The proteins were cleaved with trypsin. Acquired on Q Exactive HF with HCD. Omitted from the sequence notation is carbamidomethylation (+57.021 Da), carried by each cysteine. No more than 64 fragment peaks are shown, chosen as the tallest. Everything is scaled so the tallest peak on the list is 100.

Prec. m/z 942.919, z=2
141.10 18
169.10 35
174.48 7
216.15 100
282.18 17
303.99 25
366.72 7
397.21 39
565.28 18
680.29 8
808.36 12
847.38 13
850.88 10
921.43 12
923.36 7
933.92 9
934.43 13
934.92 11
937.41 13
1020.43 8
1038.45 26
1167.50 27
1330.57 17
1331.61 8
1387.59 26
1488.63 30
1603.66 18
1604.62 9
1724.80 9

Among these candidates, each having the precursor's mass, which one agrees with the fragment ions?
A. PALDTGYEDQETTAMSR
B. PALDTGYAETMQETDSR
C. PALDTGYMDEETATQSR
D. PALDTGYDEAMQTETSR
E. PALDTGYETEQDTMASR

Best fit: E

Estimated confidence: 99%
Annotated peaks:
565.28,y5
808.36,y7
937.41,y8
1038.45,y9
1167.50,y10
1330.57,y11
1387.59,y12
1488.63,y13
1603.66,y14
169.10,b2
282.18,b3
397.21,b4
847.38,b8
1020.43,y9-18
141.10,a2
933.92,precursor-18^2+
934.43,precursor-18^2+ iso1